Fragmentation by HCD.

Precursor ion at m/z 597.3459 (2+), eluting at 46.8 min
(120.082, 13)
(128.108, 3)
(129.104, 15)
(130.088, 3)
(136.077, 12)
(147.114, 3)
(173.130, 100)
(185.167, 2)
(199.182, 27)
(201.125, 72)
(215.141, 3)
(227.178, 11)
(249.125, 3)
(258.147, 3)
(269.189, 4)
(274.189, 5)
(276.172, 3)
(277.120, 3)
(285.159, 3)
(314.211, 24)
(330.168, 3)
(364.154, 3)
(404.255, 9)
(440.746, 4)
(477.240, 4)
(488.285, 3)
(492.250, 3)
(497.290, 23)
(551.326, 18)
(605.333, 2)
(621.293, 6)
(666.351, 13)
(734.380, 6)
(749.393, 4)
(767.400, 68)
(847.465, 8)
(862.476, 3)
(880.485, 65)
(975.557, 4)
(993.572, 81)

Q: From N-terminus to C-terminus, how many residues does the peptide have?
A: 10 residues long.

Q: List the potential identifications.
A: TVIITDFKEK [0.99]

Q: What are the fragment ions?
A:
m/z 120.08: F immonium
m/z 129.10: y1-H2O
m/z 130.09: y1-NH3
m/z 147.11: y1
m/z 173.13: a2
m/z 199.18: int. II-CO
m/z 201.13: b2
m/z 215.14: int. IT
m/z 227.18: int. II
m/z 258.15: y2-H2O
m/z 276.17: int. FK
m/z 314.21: b3
m/z 330.17: int. ITD
m/z 364.15: int. TDF
m/z 404.26: y3
m/z 440.75: y7²⁺
m/z 477.24: int. ITDF
m/z 488.29: y8-H2O²⁺
m/z 492.25: int. TDFK
m/z 497.29: y8²⁺
m/z 551.33: y4
m/z 666.35: y5
m/z 749.39: y6-H2O
m/z 767.40: y6
m/z 862.48: y7-H2O
m/z 880.49: y7
m/z 975.56: y8-H2O
m/z 993.57: y8

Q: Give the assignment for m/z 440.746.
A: m/z 440.746 is y7²⁺: the last 7 residues (ITDFKEK), charge 2+.

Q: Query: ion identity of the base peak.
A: m/z 173.130 corresponds to a2, i.e. the first 2 residues (TV), charge 1+, minus CO.